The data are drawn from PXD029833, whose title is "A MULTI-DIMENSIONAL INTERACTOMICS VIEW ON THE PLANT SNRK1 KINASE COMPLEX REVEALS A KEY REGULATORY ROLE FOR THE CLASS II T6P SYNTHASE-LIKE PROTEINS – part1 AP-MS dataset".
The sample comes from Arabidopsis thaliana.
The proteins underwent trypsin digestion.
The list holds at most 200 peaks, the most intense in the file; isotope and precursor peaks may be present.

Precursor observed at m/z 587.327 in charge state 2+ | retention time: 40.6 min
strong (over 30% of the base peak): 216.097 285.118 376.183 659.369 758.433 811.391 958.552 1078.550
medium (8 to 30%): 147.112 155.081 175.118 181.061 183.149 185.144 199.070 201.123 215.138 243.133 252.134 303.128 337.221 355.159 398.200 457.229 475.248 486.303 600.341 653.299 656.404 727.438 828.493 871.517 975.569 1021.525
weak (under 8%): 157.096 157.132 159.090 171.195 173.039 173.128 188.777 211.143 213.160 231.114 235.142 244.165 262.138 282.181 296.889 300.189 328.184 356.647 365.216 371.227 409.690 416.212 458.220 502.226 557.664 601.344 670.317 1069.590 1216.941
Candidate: SQSLVALVNDK 0.99
Modified residues: none; Chemical formula: C50H88N14O18; Monoisotopic mass: 1172.6401 Da; Matched intensity: 54%
Fragment annotation:
  147.112 y1
  262.138 y2
  376.183 y3
  475.248 y4
  659.369 y6
  758.433 y7
  871.517 y8
  958.552 y9
  216.097 b2
  303.128 b3
  416.212 b4
  458.220 y4-NH3
  1069.590 y10-NH3
  199.070 b2-NH3
  285.118 b3-H2O
  398.200 b4-H2O
  173.128 internal SL-CO
  201.123 internal SL
  213.160 internal LV
  282.181 internal SLV-H2O
  300.189 internal SLV
  371.227 internal SLVA